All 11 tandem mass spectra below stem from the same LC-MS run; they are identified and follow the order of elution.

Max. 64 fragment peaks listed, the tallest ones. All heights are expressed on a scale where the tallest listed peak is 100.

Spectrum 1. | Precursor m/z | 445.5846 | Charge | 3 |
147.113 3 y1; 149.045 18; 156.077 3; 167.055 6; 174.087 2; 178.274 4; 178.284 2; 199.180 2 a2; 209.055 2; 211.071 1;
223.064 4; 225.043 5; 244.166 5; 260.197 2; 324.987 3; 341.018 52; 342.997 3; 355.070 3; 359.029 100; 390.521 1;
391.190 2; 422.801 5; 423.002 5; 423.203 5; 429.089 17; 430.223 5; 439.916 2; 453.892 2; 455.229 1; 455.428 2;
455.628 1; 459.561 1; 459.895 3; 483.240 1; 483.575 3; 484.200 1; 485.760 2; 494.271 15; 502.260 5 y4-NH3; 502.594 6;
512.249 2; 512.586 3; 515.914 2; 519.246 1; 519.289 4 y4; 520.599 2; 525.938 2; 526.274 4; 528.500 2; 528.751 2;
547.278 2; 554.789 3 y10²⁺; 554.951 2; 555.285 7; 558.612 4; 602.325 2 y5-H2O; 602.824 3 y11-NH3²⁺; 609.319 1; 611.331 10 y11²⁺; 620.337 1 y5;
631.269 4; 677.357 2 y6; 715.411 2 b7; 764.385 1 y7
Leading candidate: IIRTSSGTSREK
Posterior probability: 0.90
Competing matches: none
Chemical formula: C54H99N19O20
Share of listed intensity explained: 10%
From protein: Protein FAM98B (FAM98B, Q52LJ0)
Position in protein: 281-292
Order not fixed by the main ion series: R3-S5, S9-E11

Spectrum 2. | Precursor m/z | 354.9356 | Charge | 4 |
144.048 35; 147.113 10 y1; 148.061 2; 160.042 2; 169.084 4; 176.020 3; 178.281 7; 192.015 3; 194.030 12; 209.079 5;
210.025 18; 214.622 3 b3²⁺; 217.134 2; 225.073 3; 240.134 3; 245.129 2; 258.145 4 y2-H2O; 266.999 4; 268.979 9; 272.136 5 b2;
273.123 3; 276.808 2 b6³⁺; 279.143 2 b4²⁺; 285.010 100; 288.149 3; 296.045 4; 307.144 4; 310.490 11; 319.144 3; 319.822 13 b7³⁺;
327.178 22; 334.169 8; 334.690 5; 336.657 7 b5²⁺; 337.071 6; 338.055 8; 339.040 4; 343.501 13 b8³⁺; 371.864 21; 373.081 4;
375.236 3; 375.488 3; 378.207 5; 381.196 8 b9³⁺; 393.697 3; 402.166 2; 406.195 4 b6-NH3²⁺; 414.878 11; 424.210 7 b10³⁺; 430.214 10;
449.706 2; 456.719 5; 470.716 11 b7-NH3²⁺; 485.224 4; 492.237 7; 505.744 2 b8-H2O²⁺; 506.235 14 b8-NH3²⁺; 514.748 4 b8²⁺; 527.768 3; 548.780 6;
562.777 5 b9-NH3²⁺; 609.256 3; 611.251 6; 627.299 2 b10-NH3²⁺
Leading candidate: RDREDREALEK
Posterior probability: 0.99
Competing matches: none
Chemical formula: C56H97N21O22
Share of listed intensity explained: 23%
From protein: Microfibrillar-associated protein 1 (MFAP1, P55081)
Position in protein: 289-299
Order not fixed by the main ion series: R1-D2

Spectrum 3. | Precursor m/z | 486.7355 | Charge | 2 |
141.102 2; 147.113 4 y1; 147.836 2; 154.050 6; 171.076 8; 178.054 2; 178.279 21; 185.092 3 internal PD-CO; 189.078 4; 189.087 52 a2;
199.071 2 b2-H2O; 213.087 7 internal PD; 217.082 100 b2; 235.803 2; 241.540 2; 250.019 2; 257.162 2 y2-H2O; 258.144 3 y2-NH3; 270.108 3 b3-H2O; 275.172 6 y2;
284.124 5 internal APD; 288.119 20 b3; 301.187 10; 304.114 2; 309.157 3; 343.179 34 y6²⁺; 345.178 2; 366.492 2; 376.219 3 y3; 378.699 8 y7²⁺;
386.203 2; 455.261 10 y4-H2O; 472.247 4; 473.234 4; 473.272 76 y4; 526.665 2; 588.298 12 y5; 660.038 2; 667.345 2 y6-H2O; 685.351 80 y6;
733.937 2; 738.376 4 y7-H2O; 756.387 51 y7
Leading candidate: SEAPDPTQK
Posterior probability: 0.99
Competing matches: none
Chemical formula: C40H65N11O17
Share of listed intensity explained: 85%
Order not fixed by the main ion series: S1-E2

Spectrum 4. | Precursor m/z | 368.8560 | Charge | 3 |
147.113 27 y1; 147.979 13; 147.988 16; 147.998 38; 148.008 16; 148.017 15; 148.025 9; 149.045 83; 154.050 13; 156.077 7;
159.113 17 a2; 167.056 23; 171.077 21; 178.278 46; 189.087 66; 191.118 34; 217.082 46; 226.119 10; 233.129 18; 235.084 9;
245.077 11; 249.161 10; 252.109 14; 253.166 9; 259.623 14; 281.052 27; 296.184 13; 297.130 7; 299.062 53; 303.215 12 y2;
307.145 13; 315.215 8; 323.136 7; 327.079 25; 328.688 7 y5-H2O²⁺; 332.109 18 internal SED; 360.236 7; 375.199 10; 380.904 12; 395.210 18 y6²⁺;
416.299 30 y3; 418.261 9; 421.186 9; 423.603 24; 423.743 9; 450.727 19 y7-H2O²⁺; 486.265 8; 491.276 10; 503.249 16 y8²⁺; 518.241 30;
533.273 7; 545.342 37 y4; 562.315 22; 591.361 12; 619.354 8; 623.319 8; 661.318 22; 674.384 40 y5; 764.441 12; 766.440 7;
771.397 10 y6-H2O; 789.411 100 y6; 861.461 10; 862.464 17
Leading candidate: VSEDEELRK
Posterior probability: 0.99
Competing matches: none
Chemical formula: C45H77N13O19
Share of listed intensity explained: 27%
Order not fixed by the main ion series: S2-E3

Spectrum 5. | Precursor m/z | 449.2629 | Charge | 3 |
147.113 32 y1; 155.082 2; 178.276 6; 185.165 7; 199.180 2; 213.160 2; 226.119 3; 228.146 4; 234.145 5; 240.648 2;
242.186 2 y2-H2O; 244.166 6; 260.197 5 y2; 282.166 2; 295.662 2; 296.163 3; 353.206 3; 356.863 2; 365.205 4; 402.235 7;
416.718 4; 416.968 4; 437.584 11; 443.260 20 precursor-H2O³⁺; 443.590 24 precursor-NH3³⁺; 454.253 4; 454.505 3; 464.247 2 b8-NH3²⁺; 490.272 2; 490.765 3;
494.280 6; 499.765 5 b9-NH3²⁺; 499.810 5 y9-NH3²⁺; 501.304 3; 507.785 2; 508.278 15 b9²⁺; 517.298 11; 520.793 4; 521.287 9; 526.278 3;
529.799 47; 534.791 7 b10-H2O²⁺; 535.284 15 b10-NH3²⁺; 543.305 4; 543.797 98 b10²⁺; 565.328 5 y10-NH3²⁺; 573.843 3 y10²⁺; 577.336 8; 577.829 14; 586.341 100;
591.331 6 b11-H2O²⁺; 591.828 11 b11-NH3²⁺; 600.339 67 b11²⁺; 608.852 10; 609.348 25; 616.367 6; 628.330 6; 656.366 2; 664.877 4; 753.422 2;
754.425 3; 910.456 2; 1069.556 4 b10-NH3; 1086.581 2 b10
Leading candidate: QAMTRRSLAALK
Posterior probability: 0.90
Competing matches: none
Chemical formula: C56H104N20O16S
Share of listed intensity explained: 48%
Order not fixed by the main ion series: Q1-A2, M3-A9

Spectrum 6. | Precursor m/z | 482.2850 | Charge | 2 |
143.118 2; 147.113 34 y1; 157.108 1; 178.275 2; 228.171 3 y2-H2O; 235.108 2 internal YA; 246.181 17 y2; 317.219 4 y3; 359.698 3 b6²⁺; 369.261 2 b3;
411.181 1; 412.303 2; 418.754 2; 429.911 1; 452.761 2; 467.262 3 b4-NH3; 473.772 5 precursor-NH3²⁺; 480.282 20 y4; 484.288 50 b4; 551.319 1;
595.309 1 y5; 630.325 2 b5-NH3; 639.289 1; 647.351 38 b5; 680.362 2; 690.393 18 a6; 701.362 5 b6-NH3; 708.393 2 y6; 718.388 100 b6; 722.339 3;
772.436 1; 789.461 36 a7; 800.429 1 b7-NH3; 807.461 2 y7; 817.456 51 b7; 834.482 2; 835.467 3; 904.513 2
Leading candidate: RVIDYAVK
Posterior probability: 0.99
Competing matches: none
Chemical formula: C44H74N12O12
Share of listed intensity explained: 93%
From protein: Electron transfer flavoprotein subunit beta (ETFB, P38117)
Position in protein: 12-19
Order not fixed by the main ion series: none

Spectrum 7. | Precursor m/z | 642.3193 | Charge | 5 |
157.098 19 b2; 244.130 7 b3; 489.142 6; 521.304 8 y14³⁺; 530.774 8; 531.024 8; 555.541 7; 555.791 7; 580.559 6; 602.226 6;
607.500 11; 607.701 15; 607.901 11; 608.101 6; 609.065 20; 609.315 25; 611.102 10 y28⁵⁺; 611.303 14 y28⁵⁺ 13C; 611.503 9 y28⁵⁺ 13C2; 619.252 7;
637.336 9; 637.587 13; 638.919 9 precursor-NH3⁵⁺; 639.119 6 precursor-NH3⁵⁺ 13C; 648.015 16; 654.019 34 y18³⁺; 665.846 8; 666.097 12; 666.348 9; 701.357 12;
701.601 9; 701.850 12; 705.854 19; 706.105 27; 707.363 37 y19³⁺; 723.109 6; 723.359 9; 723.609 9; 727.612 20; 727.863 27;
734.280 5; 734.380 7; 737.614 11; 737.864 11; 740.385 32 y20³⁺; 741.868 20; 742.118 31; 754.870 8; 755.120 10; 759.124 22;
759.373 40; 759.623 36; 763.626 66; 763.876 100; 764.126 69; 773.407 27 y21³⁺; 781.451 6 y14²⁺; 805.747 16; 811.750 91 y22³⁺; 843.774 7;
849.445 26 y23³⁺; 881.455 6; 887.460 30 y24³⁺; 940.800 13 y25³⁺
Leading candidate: GVSGSC[Carbamidomethyl]NIDVVC[Carbamidomethyl]PEGDGRRDIIRAVGAYSK
Posterior probability: 0.90
Competing matches: none
Chemical formula: C132H219N43O46S2
Share of listed intensity explained: 32%
From protein: Protease 1 (P15636)
Position in protein: 206-235
Order not fixed by the main ion series: G1-V2, G4-S5, P13-D16, G17-K30

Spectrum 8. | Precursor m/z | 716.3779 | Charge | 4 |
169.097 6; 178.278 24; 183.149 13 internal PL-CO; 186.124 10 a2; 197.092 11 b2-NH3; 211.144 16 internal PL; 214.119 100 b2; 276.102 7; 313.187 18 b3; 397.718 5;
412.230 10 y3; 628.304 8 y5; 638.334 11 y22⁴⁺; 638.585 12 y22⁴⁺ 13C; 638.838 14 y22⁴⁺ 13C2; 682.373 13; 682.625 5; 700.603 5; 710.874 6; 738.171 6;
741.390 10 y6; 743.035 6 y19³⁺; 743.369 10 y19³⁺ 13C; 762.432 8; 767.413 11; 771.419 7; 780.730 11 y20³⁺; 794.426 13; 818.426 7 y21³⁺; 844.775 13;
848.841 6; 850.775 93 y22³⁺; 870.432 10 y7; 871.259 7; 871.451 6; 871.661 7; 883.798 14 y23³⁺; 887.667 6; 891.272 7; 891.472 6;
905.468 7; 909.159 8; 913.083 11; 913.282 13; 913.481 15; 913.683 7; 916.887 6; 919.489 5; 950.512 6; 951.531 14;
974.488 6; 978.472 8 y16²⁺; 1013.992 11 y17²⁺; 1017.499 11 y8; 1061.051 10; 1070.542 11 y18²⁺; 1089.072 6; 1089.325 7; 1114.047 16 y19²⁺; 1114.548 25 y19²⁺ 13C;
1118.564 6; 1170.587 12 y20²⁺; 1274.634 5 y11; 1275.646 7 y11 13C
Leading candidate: VNVPLISLAHDRC[Carbamidomethyl]ISGIFELTDHQK
Posterior probability: 0.99
Competing matches: none
Chemical formula: C126H204N36O38S
Share of listed intensity explained: 62%
From protein: Protein fantom (RPGRIP1L, Q68CZ1)
Position in protein: 880-904
Order not fixed by the main ion series: V1-N2, H10-I14, S15-I17, T21-D22, H23-K25
Likely co-fragmented peptide: RLLLC[Carbamidomethyl]DFAEQPPPPPLWIRPPGVAHAGQLLGVPEQHRK [z=6] - 771.419 [b6], 794.426 [y6], 950.512 [y8], 1118.564 [b9]

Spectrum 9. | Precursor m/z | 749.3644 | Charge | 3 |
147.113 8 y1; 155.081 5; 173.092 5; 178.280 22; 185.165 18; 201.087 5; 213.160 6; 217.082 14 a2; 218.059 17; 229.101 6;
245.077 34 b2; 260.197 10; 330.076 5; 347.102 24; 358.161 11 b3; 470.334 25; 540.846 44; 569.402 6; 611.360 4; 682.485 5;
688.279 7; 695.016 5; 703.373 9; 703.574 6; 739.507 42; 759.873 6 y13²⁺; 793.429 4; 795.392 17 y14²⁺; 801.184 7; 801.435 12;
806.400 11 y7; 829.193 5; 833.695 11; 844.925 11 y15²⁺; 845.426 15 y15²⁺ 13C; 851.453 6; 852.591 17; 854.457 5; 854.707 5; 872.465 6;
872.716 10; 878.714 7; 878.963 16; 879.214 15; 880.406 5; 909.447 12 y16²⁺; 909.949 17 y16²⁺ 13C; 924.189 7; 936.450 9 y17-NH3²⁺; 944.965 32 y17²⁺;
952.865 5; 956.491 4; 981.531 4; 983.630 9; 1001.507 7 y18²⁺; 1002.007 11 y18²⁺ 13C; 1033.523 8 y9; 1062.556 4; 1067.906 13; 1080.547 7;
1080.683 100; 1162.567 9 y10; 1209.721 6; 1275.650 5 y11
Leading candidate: DEIAEVANEIENLGSTEERK
Posterior probability: 0.99
Competing matches: none
Chemical formula: C92H152N26O39
Share of listed intensity explained: 30%
From protein: Cytohesin-1 (CYTH1, Q15438)
Position in protein: 39-58
Order not fixed by the main ion series: D1-E2, N8-E9, N12-L13, G14-R19

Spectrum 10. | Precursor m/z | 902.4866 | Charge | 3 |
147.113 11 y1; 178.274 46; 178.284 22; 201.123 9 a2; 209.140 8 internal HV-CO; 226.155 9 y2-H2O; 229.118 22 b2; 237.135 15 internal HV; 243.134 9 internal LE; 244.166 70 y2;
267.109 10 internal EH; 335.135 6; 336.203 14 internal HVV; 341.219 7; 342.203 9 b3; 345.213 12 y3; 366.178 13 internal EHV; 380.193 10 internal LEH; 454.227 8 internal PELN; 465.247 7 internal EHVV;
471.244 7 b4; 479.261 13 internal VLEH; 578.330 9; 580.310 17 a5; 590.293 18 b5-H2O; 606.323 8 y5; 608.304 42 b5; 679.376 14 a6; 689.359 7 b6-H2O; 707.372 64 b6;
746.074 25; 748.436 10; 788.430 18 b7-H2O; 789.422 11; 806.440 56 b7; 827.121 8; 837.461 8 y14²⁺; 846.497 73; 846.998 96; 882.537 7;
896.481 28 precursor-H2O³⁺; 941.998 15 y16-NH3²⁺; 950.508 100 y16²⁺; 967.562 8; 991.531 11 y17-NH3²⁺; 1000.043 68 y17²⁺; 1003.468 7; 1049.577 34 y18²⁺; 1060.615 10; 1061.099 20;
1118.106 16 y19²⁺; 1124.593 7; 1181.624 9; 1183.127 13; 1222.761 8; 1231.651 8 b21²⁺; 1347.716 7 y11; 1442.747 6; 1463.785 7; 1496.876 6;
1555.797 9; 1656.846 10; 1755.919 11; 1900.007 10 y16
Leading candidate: EVLEHVVPELNVQC[Carbamidomethyl]LRLAFNTPK
Posterior probability: 0.99
Competing matches: none
Chemical formula: C121H197N33O35S
Share of listed intensity explained: 64%
From protein: Signal-induced proliferation-associated 1-like protein 1 (SIPA1L1, O43166)
Position in protein: 572-594
Order not fixed by the main ion series: E1-V2, P8-E9, L10-V12, Q13-A18, F19-N20

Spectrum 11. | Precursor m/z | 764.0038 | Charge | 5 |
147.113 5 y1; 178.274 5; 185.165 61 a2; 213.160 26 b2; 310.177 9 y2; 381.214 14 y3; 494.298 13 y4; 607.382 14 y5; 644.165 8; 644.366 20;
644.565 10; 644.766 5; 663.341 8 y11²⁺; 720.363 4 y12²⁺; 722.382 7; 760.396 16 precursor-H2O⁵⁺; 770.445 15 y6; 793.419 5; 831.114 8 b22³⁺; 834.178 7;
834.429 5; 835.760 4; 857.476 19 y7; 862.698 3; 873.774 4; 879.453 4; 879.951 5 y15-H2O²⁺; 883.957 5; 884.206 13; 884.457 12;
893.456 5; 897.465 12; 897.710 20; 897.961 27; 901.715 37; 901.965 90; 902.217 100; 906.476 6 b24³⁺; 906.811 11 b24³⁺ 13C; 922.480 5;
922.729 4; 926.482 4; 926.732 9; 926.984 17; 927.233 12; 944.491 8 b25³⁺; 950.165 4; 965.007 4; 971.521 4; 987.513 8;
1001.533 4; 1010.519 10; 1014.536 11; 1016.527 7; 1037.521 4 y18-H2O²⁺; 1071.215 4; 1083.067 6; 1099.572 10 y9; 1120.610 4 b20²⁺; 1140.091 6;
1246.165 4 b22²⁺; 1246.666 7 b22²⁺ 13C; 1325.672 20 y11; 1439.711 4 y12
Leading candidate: LVASLWGAERC[Carbamidomethyl]LRVLESVTVHNPENQSYLIAYK
Posterior probability: 0.90
Competing matches: none
Chemical formula: C171H271N47O50S
Share of listed intensity explained: 36%
Order not fixed by the main ion series: L1-V2, A3-V20, P23-E24

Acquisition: The study's record names Homo sapiens and Mus musculus. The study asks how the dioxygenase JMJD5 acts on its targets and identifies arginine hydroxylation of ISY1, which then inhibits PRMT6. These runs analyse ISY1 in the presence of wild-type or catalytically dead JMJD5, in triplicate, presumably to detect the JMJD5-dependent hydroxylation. Sample conditions: genotype: JMJD5 wild type. Proteins were subjected to digestion with trypsin. Spectra from Orbitrap Fusion Lumos, fragmentation method HCD.